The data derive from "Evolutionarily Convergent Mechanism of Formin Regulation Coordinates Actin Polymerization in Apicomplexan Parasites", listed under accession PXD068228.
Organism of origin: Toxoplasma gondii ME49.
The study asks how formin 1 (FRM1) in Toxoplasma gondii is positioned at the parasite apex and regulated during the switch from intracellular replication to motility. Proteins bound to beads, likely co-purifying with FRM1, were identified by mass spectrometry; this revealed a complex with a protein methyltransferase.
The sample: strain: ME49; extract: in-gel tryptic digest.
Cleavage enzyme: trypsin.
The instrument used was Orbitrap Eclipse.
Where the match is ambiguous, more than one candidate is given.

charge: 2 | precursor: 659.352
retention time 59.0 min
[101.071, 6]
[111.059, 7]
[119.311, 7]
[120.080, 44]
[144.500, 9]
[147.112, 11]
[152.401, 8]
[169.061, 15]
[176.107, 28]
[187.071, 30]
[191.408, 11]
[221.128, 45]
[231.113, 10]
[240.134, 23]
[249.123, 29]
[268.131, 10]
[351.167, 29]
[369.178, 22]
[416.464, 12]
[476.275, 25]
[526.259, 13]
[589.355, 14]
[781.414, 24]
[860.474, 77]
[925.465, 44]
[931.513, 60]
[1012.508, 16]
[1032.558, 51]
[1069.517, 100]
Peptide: EGVTAGDVITIDK
Confidence: near certain
Mods: none
Bonds covered: 7 of 12
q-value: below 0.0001
Measured neutral mass: 1316.689 Da
Residues the ladder does not order: E1-G2, G6-V8, T10-D12
Fragment annotation: y1 +K = 147.112, y4 +TID = 476.275, y5 +I = 589.355, y8 +GDV = 860.474, y9 +A = 931.513, y10 +T = 1032.558, b2 +EG = 187.071, b2-H2O = 169.061, b3-H2O = 268.131, b4-H2O = 369.178, b10-H2O = 925.465